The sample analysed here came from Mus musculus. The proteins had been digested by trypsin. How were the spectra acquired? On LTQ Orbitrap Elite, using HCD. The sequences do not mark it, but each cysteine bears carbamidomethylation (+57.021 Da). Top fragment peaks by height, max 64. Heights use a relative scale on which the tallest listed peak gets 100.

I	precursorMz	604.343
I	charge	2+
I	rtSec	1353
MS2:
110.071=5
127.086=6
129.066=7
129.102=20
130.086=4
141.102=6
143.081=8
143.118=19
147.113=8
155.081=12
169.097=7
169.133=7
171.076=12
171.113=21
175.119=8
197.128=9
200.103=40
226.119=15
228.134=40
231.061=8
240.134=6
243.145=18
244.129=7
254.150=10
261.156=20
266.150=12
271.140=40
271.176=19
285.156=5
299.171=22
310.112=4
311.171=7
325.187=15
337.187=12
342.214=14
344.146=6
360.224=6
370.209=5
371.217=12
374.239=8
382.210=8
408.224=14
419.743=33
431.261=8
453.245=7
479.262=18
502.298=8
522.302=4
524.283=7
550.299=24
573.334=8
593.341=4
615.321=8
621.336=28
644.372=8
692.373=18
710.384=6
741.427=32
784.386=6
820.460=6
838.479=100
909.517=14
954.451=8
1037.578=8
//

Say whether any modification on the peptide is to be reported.
No, none.

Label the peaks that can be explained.
129.102: y1-18, 130.086: y1-17, 143.118: a2, 147.113: y1, 171.113: b2, 200.103: AGA internal, 228.134: b3, 240.134: AAP internal, 266.150: APP internal, 271.140: AGAA internal, 271.176: y3-18, 285.156: AAAA internal, 299.171: b4, 311.171: PAAA internal, 337.187: AAPP internal, 342.214: y4-18, 360.224: y4, 370.209: b5, 371.217: y9(2+), 382.210: PAAAA internal, 408.224: PPAAA internal, 419.743: y10(2+), 431.261: y5, 453.245: PAAAAA internal, 479.262: PPAAAA internal, 502.298: y6, 573.334: y7, 644.372: y8, 741.427: y9, 838.479: y10, 909.517: y11, 1037.578: y13

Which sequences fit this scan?
VAGAAPPAAAAAAAK (99%)